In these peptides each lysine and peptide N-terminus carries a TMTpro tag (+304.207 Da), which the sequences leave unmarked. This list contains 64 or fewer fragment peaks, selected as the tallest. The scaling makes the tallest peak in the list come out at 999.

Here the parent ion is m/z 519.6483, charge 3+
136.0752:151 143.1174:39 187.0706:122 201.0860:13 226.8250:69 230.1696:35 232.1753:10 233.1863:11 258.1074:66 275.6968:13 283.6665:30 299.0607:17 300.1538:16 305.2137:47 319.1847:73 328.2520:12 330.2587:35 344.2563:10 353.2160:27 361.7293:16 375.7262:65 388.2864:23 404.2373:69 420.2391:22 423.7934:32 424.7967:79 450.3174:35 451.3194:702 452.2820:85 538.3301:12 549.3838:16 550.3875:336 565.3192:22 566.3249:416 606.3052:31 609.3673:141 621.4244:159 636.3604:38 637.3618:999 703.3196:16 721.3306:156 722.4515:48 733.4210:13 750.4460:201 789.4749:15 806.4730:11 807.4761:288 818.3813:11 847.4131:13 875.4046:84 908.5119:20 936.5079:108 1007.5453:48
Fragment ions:
m/z 637.3618: b3
m/z 451.3194: y1
m/z 566.3249: b2
m/z 550.3875: y2
m/z 750.4460: b4
m/z 621.4244: y3
m/z 609.3673: a3
m/z 187.0706: int GE
m/z 936.5079: b6
m/z 452.2820: b1
m/z 258.1074: int GEA
m/z 722.4515: a4
m/z 1007.5453: b7
m/z 305.2137: cleaved tag
m/z 908.5119: a6
m/z 300.1538: int IGE
m/z 789.4749: y5-H2O
m/z 275.6968: y2 2+
m/z 733.4210: b4-NH3
m/z 201.0860: int EA
m/z 538.3301: a2
What it could be:
* FNAIGEAVK (prob. 0.99)
Formula: C59[13C]14H119N13[15N]4O19; Error: +0.7 ppm; Bond coverage: 7 of 8; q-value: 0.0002; Stretches of unproven order: G5-E6

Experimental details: Digested with trypsin. Instrument | Orbitrap Fusion Lumos.